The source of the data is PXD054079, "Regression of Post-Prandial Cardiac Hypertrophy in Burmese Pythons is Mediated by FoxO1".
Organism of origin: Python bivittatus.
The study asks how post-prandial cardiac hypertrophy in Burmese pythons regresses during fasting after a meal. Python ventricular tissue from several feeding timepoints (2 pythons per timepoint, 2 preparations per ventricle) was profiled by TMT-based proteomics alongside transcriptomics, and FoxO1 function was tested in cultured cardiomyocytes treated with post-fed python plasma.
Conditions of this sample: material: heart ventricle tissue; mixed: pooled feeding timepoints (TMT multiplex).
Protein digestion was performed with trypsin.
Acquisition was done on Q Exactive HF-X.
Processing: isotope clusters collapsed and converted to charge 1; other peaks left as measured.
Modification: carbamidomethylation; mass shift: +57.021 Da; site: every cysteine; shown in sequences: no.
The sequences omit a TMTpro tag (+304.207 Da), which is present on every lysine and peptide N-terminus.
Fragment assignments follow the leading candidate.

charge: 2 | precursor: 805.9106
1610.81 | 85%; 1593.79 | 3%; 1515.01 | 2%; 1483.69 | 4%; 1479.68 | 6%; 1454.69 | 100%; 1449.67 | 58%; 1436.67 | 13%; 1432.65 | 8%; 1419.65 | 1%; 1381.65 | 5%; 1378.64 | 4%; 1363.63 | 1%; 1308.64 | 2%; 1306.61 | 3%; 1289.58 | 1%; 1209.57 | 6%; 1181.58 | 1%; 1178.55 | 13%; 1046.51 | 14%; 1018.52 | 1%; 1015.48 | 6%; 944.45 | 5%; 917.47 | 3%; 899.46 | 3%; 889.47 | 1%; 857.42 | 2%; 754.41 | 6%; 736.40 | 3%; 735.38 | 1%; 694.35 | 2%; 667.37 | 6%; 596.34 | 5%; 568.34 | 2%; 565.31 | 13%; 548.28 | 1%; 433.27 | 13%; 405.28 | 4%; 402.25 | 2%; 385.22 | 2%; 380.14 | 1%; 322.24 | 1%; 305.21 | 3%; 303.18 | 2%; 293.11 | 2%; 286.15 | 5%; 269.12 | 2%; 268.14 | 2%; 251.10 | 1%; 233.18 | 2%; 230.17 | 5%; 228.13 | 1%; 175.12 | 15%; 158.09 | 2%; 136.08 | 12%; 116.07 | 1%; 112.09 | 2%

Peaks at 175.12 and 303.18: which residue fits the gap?
The spacing comes out at 128.06. That corresponds to glutamine (Q), residue mass 128.06.

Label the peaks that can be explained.
175.12  y1
303.18  y2
402.25  y3
565.31  y4
694.35  y5
857.42  y6
944.45  y7
1015.48  y8
1178.55  y9
433.27  b1
596.34  b2
667.37  b3
754.41  b4
917.47  b5
1046.51  b6
1209.57  b7
1308.64  b8
158.09  y1-NH3
286.15  y2-NH3
385.22  y3-NH3
548.28  y4-NH3
736.40  b4-H2O
899.46  b5-H2O
405.28  a1
568.34  a2
889.47  a5
1018.52  a6
1181.58  a7
1610.81  precursor
380.14  int. SYE
112.09  imm R-NH3
136.08  imm Y
305.21  tag ion

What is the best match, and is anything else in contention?
QYASYEYVQR
Conf.: 0.99